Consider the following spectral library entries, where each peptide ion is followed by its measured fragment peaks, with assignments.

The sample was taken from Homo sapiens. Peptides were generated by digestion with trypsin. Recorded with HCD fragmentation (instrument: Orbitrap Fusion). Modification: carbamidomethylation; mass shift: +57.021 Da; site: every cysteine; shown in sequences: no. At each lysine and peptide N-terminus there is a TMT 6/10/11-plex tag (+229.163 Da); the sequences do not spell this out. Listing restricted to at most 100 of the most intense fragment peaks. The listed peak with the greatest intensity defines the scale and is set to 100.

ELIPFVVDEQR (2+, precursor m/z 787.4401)
101.071   6 Q immonium
110.071   20
120.081   39 F immonium
136.075   17
159.091   6
169.133   5
173.456   100
173.465   17
175.119   21 y1+
185.091   5
188.159   7
199.108   6
230.170   72 cleaved tag
241.380   5
248.181   37
273.212   5
286.150   5 y2-NH3+
301.206   5
303.177   17 y2+
332.160   6
345.196   17
359.212   14 b1+
376.275   44
390.200   6
404.798   6
430.286   14
432.221   18 y3+
435.230   5
439.184   5
444.302   5 a2+
447.312   19
458.281   39
468.715   5
472.297   35 b2+
473.328   7
489.358   5
501.322   8
507.314   7
529.354   6
557.349   48
576.353   8
579.243   9
585.381   35 b3+
616.295   14
639.374   5
646.318   5 y5+
648.394   25
656.419   39
659.374   6
663.387   28
687.331   24 int. PFVVDE
706.580   5
707.429   9
719.922   5
729.895   5
748.410   7
749.082   8
754.911   47
770.424   5
772.416   6
776.472   17
778.437   6 precursor-H2O++
781.787   7
782.132   6
782.438   6
800.416   29
818.166   6
819.683   6
822.455   7
829.503   10 b5+
832.987   5
864.463   6
874.488   50
877.476   6
892.455   7 y7+
928.570   7 b6+
989.506   63 y8+
997.569   7
1056.027   6
1070.554   6
1093.050   6
1102.599   14 y9+
1122.113   6
1195.604   5
1197.619   5
1198.641   7 y10-NH3+
1215.671   8 y10+
1216.668   8 y10+ iso1
1264.562   5
1271.705   6 b9+
1351.701   5
1354.702   6
1370.741   5
1391.893   5
1415.755   7
1416.758   13
1417.761   16
1419.759   18
1428.032   5
1493.586   5
Match probability: 90%

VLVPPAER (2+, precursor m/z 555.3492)
102.055   2 E immonium
106.174   1
110.071   8
112.087   3 R-NH3 immonium
115.086   1
116.070   2
118.050   4
158.092   3 y1-NH3+
173.149   3
173.456   11
173.465   1
175.110   1
175.119   45 y1+
176.160   2
186.152   1
188.160   2
201.087   1 int. AE
211.071   2
212.102   1
229.167   2
230.157   1
230.170   43 cleaved tag
248.181   17
266.150   4 int. PPA
269.124   3
285.681   2
287.135   4 y2-NH3+
298.141   1 int. PAE
300.239   1
301.243   19 a1+
304.161   3 y2+
319.725   8
329.238   36 b1+
331.218   2
359.212   4
376.275   8
377.206   3
388.223   5
395.192   10 int. PPAE
404.825   1
404.855   1
412.218   4
413.203   3
414.328   3 a2+
426.292   1
433.296   5
442.322   46 b2+
455.224   5 y4-NH3+
472.251   4 y4+
505.319   3
506.281   3
509.272   9
513.396   8 a3+
518.316   1
534.267   1
534.337   3
534.975   2
535.254   1
540.389   4
541.391   100 b3+
546.344   4 precursor-H2O++
551.294   2 y5-H2O+
552.277   24 y5-NH3+
569.304   51 y5+
570.355   2
575.290   3
604.387   3
605.351   2
624.823   3
637.872   1
638.373   2
638.446   1 b4+
651.348   1 y6-NH3+
668.373   18 y6+
682.335   2
682.839   2
694.137   1
698.351   1
711.410   1
713.408   1
734.391   2
738.876   2
751.457   3
766.424   1
766.924   2
780.395   2
780.895   3
781.458   53 y7+
806.534   6 b6+
880.526   15
916.585   1
934.542   4
935.582   8 b7+
937.548   2
950.525   1
951.559   23
952.559   53
954.569   43
955.570   53
984.580   1
Match probability: 99%

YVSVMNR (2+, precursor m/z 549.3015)
104.052   12 M immonium
110.071   51
112.086   10 R-NH3 immonium
136.075   22 Y immonium
158.092   9 y1-NH3+
173.149   6
173.454   82
173.463   63
175.119   94 y1+
176.159   8
186.123   12
188.159   6
212.103   6
230.170   100 cleaved tag
248.181   47
255.108   7
266.691   8
272.135   27 y2-NH3+
274.186   9
331.212   11
365.239   20 a1+
376.275   39
386.150   7
388.726   13
393.234   23 b1+
403.258   22
433.261   6
447.313   7
477.322   7
492.299   16 b2+
505.317   11
513.298   8
513.968   7
519.273   6 y4+
528.284   8
531.976   9
533.297   7
535.851   8
536.964   9
537.104   7
540.296   14 precursor-H2O++
540.791   23 precursor-NH3++
541.389   9
542.893   6
545.315   9
545.580   10
545.826   8
559.282   8
561.323   6 b3-H2O+
570.646   6
570.982   15
572.327   8
579.334   40 b3+
591.296   6
606.304   23 y5+
606.850   7
613.591   7
614.099   7
632.359   6
634.366   6
635.375   7
641.610   10
642.108   11
645.865   19
646.116   31
646.366   32
646.616   39
646.867   36
648.851   8
650.405   14 a4+
654.907   6
660.390   13 b4-H2O+
670.708   6
676.377   6
678.403   55 b4+
680.740   10
681.075   10
681.408   9
705.372   41 y6+
713.356   12
719.726   7
730.408   10
744.947   8
745.948   9
768.958   10
771.431   13
784.763   7
802.438   8
803.109   7
808.104   9
808.445   14
808.780   11
809.112   13
809.443   47 b5+
848.970   7
868.436   23
923.480   22 b6+
924.469   21
939.472   52
940.472   84
Match probability: 98%

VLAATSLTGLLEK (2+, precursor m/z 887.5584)
120.080   5
136.076   8
173.149   8
173.455   27
173.465   7
175.156   4
176.159   5
188.159   3
230.170   100 cleaved tag
235.119   7
248.180   3
301.243   40 a1+
313.244   3
329.238   79 b1+
365.238   4
376.275   62 y1+
393.233   8
414.327   9 a2+
442.323   60 b2+
450.255   5
485.365   5 a3+
505.318   33 y2+
513.314   3
513.360   62 b3+
556.401   3 a4+
584.397   54 b4+
618.402   35 y3+
657.450   7 a5+
661.683   12
662.016   6
667.435   3 b5-H2O+
684.423   6
685.445   34 b5+
698.327   12
699.321   8
699.460   3
700.045   3
731.488   13 y4+
731.728   7
754.469   14 b6-H2O+
768.084   12
768.419   11
768.751   8
772.477   28 b6+
777.083   4
777.415   9
777.750   10
778.083   5
788.509   46 y5+
807.388   4
837.774   5
856.544   4
857.563   3 a7+
862.479   4
865.051   4
865.545   14
867.551   16 b7-H2O+
878.554   31 precursor-H2O++
885.561   25 b7+
889.556   55 y6+
913.452   3
936.431   10
942.588   5
970.542   3
981.030   11
986.610   31 b8+
991.525   8
992.021   14
1002.639   27 y7+
1025.626   9 b9-H2O+
1043.629   16 b9+
1048.565   5
1087.546   3
1089.673   38 y8+
1128.715   5 a10+
1133.575   6
1146.691   4
1151.628   3
1156.714   25 b10+
1172.701   3 y9-H2O+
1190.719   49 y9+
1251.122   5
1251.622   9
1260.748   3
1261.755   48 y10+
1269.797   17 b11+
1332.795   50 y11+
1398.841   16 b12+
1416.846   5
1428.862   3 y12-NH3+
1445.878   52 y12+
1511.792   3
1512.786   3
1544.947   14
1598.963   4
1600.978   6
1615.983   20
1616.982   41
1617.982   45
1722.942   4
Match probability: 99%

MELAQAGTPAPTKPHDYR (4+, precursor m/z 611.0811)
101.071   12 Q immonium
110.071   6 H immonium
141.102   8 int. PA-CO
159.076   4 int. GT
169.097   8 int. PA
173.460   20
175.119   9 y1+
181.097   3
200.103   9 int. AQ
230.114   3 int. AGT
230.170   28 cleaved tag
238.118   3
248.181   15
252.134   4
255.145   5
302.172   3
323.171   8
337.691   19
338.182   64 y2+
340.699   6
346.204   4
355.070   7
356.070   10
361.211   4 b1+
376.275   11
389.226   5
400.275   3
401.720   12
414.898   8 y8+++
437.238   9
446.208   4
466.263   4
470.927   6 y10+++
487.786   3
490.253   30 b2+
501.782   13
505.321   4
515.303   11
541.797   4
543.260   37
556.366   6 int. PTK
567.308   22
575.340   4 a3+
576.393   4
578.308   3
579.299   5
602.330   5
603.338   73 b3+
606.356   10
612.840   4 y8-H2O++
621.843   63 y8++
643.344   3
645.270   3
646.382   4 a4+
652.400   5
657.362   21 y9++
673.372   3
674.375   73 b4+
680.393   38
687.321   19 y5+
691.404   7
697.380   3 y10-NH3++
697.882   4 y10-NH3++ iso1
705.384   3
705.443   7
705.889   100 y10++
713.403   6
724.455   7 int. PAPTK
756.416   8 y11++
772.948   4
774.440   6 a5+
775.434   3
775.918   14 y12-H2O++
781.951   3
784.924   24 y12++
793.957   4
802.433   43 b5+
802.963   15
811.435   9 y13-H2O++
811.936   10 y13-NH3++
820.443   17 y13++
837.371   5
845.464   4
867.456   3
873.469   13 b6+
875.467   4 y14-H2O++
905.505   15 int. PTKPHD
930.491   16 b7+
950.467   4
987.516   3
1003.545   4 a8+
1013.529   3 b8-H2O+
1031.539   10 b8+
1062.608   11
1063.507   4
1064.505   4
1064.618   13
1073.595   19
1242.677   8 y8+
1254.651   4
Match probability: 99%

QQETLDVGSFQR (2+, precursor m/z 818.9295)
104.943   2
110.071   4
112.087   2 R-NH3 immonium
116.070   2
120.081   9 F immonium
158.093   4 y1-NH3+
173.150   4
173.452   2
173.461   12
175.119   24 y1+
175.156   2
188.159   2
226.119   2
230.170   36 cleaved tag
247.196   3
248.181   7
268.141   2
269.124   3
274.118   2
276.135   3 int. FQ
286.151   10 y2-NH3+
303.178   4 y2+
330.167   2 int. TLD
330.233   13 a1+
358.229   30 b1+
376.276   6
406.229   2
416.194   5
433.220   5 y3-NH3+
450.247   3 y3+
458.292   3 a2+
472.747   2
486.287   16 b2+
504.334   7
520.252   2 y4-NH3+
522.280   2
537.276   2 y4+
577.273   4 y5-NH3+
587.332   6 a3+
594.300   10 y5+
609.247   3
615.329   19 b3+
617.422   2
633.379   3
672.354   2
676.344   3 y6-NH3+
688.383   3 a4+
693.314   2
693.368   100 y6+
704.450   2
715.380   2
716.378   17 b4+
751.999   2
756.282   4
778.432   2
791.374   4 y7-NH3+
796.916   8
800.915   2
801.472   2 a5+
808.395   11 y7+
809.925   15 precursor-H2O++
810.418   33 precursor-NH3++
829.463   11 b5+
921.476   6 y8+
926.476   2 b6-H2O+
927.464   5 b6-NH3+
943.476   4
944.489   92 b6+
1004.511   2 y9-H2O+
1005.530   2
1006.548   4
1015.557   2 a7+
1022.529   17 y9+
1024.551   2
1043.560   15 b7+
1100.579   11 b8+
1133.562   2 y10-H2O+
1151.568   15 y10+
1159.603   3
1160.624   2
1169.596   7 b9-H2O+
1187.613   12 b9+
1261.619   4 y11-H2O+
1262.607   8 y11-NH3+
1279.626   25 y11+
1306.682   3 a10+
1316.668   3 b10-H2O+
1334.681   4 b10+
1389.680   2
1390.662   5
1407.682   9
1434.728   3
1461.714   5
1462.719   10
1464.710   7
1478.723   15
1479.724   37
1480.727   43
1482.733   52
1484.761   2
Match probability: 99%